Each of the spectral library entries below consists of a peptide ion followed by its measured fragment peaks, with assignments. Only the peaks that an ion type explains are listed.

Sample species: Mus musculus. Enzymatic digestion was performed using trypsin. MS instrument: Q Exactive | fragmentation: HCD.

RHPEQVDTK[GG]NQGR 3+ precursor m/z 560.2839
BEGIN PEAKS
m/z 157.108: 3 = y1-H2O
m/z 175.119: 10 = y1
m/z 187.109: 1 = b3-H2O 2+
m/z 189.087: 1 = internal-DT-CO
m/z 199.108: 7 = internal-PE-CO
m/z 217.082: 1 = internal-DT
m/z 227.103: 10 = internal-PE
m/z 232.141: 22 = y2
m/z 235.120: 2 = internal-HP
m/z 260.635: 17 = b4 2+
m/z 266.172: 7 = a2
m/z 277.141: 8 = b2-NH3
m/z 294.167: 64 = b2
m/z 315.659: 2 = b5-H2O 2+
m/z 316.152: 2 = b5-NH3 2+
m/z 324.664: 100 = b5 2+
m/z 355.161: 17 = internal-PEQ
m/z 358.694: 9 = y5 2+
m/z 360.199: 30 = y3
m/z 365.687: 2 = b6-NH3 2+
m/z 374.199: 11 = b6 2+
m/z 400.215: 5 = y6-H2O 2+
m/z 400.705: 3 = y6-NH3 2+
m/z 409.217: 23 = y6 2+
m/z 422.702: 1 = b7-H2O 2+
m/z 423.202: 3 = b7-NH3 2+
m/z 431.712: 28 = b7 2+
m/z 457.215: 7 = y4-NH3
m/z 457.726: 7 = y7-H2O 2+
m/z 466.731: 5 = y7 2+
m/z 473.232: 2 = b8-H2O 2+
m/z 474.242: 73 = y4
m/z 482.238: 6 = b8 2+
m/z 492.268: 2 = a4
m/z 507.255: 2 = y8-H2O 2+
m/z 516.267: 11 = y8 2+
m/z 520.262: 42 = b4
m/z 554.281: 17 = p-H2O 3+
m/z 569.257: 8 = internal-PEQVD
m/z 571.286: 8 = y9-H2O 2+
m/z 594.300: 2 = b9-H2O 2+
m/z 603.304: 7 = b9 2+
m/z 620.324: 5 = a5
m/z 648.321: 51 = b5
m/z 693.343: 12 = y11 2+
m/z 699.355: 5 = y5-NH3
m/z 716.380: 22 = y5
m/z 719.393: 13 = a6
m/z 747.392: 19 = b6
m/z 800.399: 5 = y6-NH3
m/z 817.430: 38 = y6
m/z 862.417: 35 = b7
m/z 914.445: 7 = y7-H2O
m/z 915.435: 9 = y7-NH3
m/z 932.455: 69 = y7
m/z 945.457: 2 = b8-H2O
m/z 963.468: 7 = b8
m/z 1013.508: 3 = y8-H2O
m/z 1031.520: 19 = y8
m/z 1142.562: 2 = y9-NH3
m/z 1159.579: 9 = y9
END PEAKS
Confidence in the match: 99%

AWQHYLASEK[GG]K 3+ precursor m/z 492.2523
BEGIN PEAKS
m/z 102.055: 28 = immonium E
m/z 110.071: 55 = immonium H
m/z 129.102: 54 = y1-H2O
m/z 130.086: 23 = y1-NH3
m/z 136.076: 83 = immonium Y
m/z 147.113: 21 = y1
m/z 159.091: 48 = immonium W
m/z 230.129: 86 = a2
m/z 258.123: 58 = b2
m/z 303.164: 8 = y4 2+
m/z 343.656: 7 = b5 2+
m/z 389.250: 72 = y2
m/z 400.198: 11 = b6 2+
m/z 429.188: 9 = internal-QHY
m/z 452.200: 7 = internal-WQH
m/z 495.249: 9 = a4
m/z 500.279: 9 = y3-H2O
m/z 518.293: 24 = y3
m/z 523.238: 11 = b4
m/z 545.291: 43 = y8 2+
m/z 600.310: 75 = y9-H2O 2+
m/z 605.325: 97 = y4
m/z 676.362: 100 = y5
m/z 686.309: 47 = b5
m/z 702.353: 22 = y10 2+
m/z 789.444: 35 = y6
m/z 799.387: 22 = b6
m/z 952.510: 48 = y7
END PEAKS
Confidence in the match: 99%

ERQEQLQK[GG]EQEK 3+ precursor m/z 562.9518
BEGIN PEAKS
m/z 129.102: 17 = y1-H2O
m/z 130.086: 11 = y1-NH3
m/z 147.113: 22 = y1
m/z 240.098: 4 = internal-QE-H2O
m/z 242.149: 4 = internal-QL
m/z 258.108: 4 = internal-QE
m/z 258.145: 14 = y2-H2O
m/z 263.125: 5 = b4-H2O 2+
m/z 269.124: 3 = b2-NH3
m/z 272.133: 3 = b4 2+
m/z 276.156: 10 = y2
m/z 286.152: 3 = b2
m/z 327.155: 11 = b5-H2O 2+
m/z 327.648: 3 = b5-NH3 2+
m/z 336.159: 21 = b5 2+
m/z 386.206: 12 = y3-H2O
m/z 387.191: 10 = y3-NH3
m/z 392.702: 3 = b6 2+
m/z 396.201: 4 = b3-H2O
m/z 404.215: 9 = y3
m/z 414.208: 8 = b3
m/z 443.224: 10 = y6-H2O 2+
m/z 443.720: 8 = y6-NH3 2+
m/z 500.248: 9 = internal-QK[GG]E
m/z 515.248: 18 = y4-H2O
m/z 519.939: 3 = y11 3+
m/z 533.257: 38 = y4
m/z 542.269: 12 = internal-RQEQ
m/z 543.252: 41 = b4
m/z 557.277: 17 = p-NH3 3+
m/z 643.313: 4 = a5
m/z 653.299: 12 = b5-H2O
m/z 671.310: 100 = b5
m/z 756.400: 16 = a6
m/z 757.382: 4 = y5-H2O
m/z 766.387: 4 = b6-H2O
m/z 767.374: 4 = b6-NH3
m/z 775.393: 59 = y5
m/z 784.397: 31 = b6
m/z 885.445: 13 = y6-H2O
m/z 886.427: 32 = y6-NH3
m/z 895.428: 7 = b7-NH3
m/z 903.452: 28 = y6
m/z 912.457: 31 = b7
m/z 1016.539: 16 = y7
END PEAKS
Confidence in the match: 99%

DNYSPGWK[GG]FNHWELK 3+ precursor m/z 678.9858
BEGIN PEAKS
m/z 147.112: 8 = y1
m/z 159.091: 17 = immonium W
m/z 202.080: 6 = a2
m/z 212.066: 7 = b2-H2O
m/z 213.050: 14 = b2-NH3
m/z 230.077: 62 = b2
m/z 251.100: 4 = internal-YS
m/z 260.195: 19 = y2
m/z 393.139: 6 = b3
m/z 480.168: 4 = b4
m/z 701.352: 14 = y9 2+
m/z 729.863: 7 = y10 2+
m/z 769.879: 5 = y11-NH3 2+
m/z 778.393: 100 = y11 2+
m/z 821.906: 25 = y12 2+
m/z 826.414: 6 = y6
m/z 903.439: 6 = y13 2+
m/z 973.487: 7 = y7
m/z 1215.628: 7 = y8
END PEAKS
Confidence in the match: 99%

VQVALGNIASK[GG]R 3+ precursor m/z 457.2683
BEGIN PEAKS
m/z 101.071: 3 = immonium Q
m/z 143.118: 7 = internal-VA-CO
m/z 157.133: 10 = internal-AL-CO
m/z 171.112: 12 = internal-VA
m/z 172.072: 7 = internal-GN
m/z 175.119: 14 = y1
m/z 185.129: 7 = internal-AL
m/z 200.139: 11 = a2
m/z 211.108: 12 = b2-NH3
m/z 228.134: 40 = b2
m/z 242.149: 2 = internal-ALG
m/z 284.197: 4 = internal-VAL
m/z 285.155: 9 = internal-LGN
m/z 288.166: 5 = y4 2+
m/z 299.172: 4 = internal-QVA
m/z 327.202: 9 = b3
m/z 344.708: 2 = y5 2+
m/z 356.193: 4 = internal-ALGN
m/z 370.243: 1 = a4
m/z 381.215: 1 = b4-NH3
m/z 398.239: 11 = b4
m/z 412.253: 2 = internal-QVAL
m/z 417.256: 5 = y2
m/z 478.271: 1 = y8-NH3 2+
m/z 483.327: 2 = a5
m/z 486.780: 3 = y8 2+
m/z 504.289: 53 = y3
m/z 511.323: 6 = b5
m/z 513.791: 1 = y9-NH3 2+
m/z 522.296: 1 = y9 2+
m/z 557.312: 3 = y4-H2O
m/z 558.299: 4 = y4-NH3
m/z 568.345: 6 = b6
m/z 575.326: 100 = y4
m/z 626.859: 1 = y11-H2O 2+
m/z 665.362: 9 = b7-NH3
m/z 682.388: 11 = b7
m/z 688.410: 12 = y5
m/z 802.453: 5 = y6
m/z 842.451: 7 = y7-NH3
m/z 859.473: 20 = y7
m/z 955.524: 1 = y8-NH3
m/z 972.562: 7 = y8
m/z 1043.592: 4 = y9
END PEAKS
Confidence in the match: 99%